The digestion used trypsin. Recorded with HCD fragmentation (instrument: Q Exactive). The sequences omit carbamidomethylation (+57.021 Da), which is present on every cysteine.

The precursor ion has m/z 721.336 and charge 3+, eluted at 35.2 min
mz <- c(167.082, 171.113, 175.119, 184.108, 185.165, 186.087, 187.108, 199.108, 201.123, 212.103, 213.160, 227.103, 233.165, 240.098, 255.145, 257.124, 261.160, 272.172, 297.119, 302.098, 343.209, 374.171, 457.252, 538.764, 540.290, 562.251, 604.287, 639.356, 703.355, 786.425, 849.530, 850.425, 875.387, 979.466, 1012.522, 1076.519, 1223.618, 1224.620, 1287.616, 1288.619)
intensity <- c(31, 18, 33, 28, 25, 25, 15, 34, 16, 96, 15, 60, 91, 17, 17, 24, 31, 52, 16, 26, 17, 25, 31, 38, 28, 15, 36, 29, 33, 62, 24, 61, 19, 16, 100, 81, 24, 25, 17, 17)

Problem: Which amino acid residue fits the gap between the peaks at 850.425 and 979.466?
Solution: Measured gap 129.041 versus residue mass 129.043: a match to glutamate (E).

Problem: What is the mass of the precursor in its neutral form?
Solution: Evaluating 3 × (m/z − 1.00728) gives 2160.986 Da.

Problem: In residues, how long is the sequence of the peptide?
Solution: Its length is 19 residues.

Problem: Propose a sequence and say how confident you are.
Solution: FLDDAGQQPNPEFVM[Oxidation]NAPR
Certainty: 99%

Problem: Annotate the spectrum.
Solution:
y1+	175.119
PN-CO internal	184.108
GQ internal	186.087
PE-CO internal	199.108
PN internal	212.103
PE internal	227.103
a2+	233.165
y2-NH3+	255.145
QQ internal	257.124
b2+	261.160
y2+	272.172
DDA internal	302.098
y3+	343.209
PEF internal	374.171
y4+	457.252
y9++	538.764
y5-CH4SO+	540.290
b5+	562.251
y5+	604.287
y6-CH4SO+	639.356
y6+	703.355
y7-CH4SO+	786.425
y7+	850.425
b8+	875.387
y8+	979.466
y9-CH4SO+	1012.522
y9+	1076.519
y11-CH4SO+	1223.618
y11-CH4SO+ 13C	1224.620
y11+	1287.616
y11+ 13C	1288.619

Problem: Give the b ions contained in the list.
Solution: b2, b5 and b8.

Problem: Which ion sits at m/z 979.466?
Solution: The ion y8+ gives the peak at m/z 979.466; it corresponds to the last 8 residues (EFVMNAPR), charge 1+.